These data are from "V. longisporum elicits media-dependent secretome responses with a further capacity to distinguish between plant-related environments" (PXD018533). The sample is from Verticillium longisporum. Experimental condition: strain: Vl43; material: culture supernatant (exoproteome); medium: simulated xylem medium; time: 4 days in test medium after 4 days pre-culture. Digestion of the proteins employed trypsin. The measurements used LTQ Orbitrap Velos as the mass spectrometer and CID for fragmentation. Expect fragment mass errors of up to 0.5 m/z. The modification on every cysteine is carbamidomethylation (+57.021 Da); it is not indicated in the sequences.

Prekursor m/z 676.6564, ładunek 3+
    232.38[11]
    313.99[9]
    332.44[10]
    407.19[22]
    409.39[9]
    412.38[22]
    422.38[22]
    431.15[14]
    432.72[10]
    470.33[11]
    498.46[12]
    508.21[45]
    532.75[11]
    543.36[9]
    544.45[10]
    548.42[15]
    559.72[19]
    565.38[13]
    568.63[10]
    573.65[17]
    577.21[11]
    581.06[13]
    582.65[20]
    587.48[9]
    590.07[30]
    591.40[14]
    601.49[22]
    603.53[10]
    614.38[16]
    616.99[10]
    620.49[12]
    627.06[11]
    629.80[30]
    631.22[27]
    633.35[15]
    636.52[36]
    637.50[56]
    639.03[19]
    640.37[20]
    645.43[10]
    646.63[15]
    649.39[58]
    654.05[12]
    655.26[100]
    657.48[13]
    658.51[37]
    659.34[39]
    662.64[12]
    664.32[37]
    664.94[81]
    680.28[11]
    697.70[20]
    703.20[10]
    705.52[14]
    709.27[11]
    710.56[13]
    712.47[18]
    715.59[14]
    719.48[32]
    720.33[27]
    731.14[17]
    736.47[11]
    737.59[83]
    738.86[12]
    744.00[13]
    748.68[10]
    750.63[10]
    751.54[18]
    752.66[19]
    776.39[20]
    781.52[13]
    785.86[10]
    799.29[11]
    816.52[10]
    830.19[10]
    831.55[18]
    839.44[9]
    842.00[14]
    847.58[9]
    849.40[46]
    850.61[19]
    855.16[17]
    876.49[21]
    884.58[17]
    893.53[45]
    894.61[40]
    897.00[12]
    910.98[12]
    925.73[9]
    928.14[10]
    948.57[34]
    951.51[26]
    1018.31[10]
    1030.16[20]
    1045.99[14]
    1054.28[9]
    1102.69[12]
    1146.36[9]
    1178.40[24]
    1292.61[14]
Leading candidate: MSLIMSWVETITQEM[+15.9949]GR
Match probability: 0.99
Close rivals: none close
Modified residues: oxidation on M15; Molecular formula: C86H142N22O28S3; Calculated monoisotopic mass: 2026.9526 Da; Mass error: -2.6 ppm; Matched intensity: 19%; Cleavages seen: 8 of 16; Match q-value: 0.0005; Order not fixed by the main ion series: M1-W7, E14-M15, G16-R17
Annotated peaks:
- 232.38: y2
- 508.21: y4
- 590.07: b10++
- 636.52: y5
- 637.50: b11-H2O++
- 646.63: b11++
- 737.59: y6
- 849.40: b7
- 948.57: b8
- 951.51: y8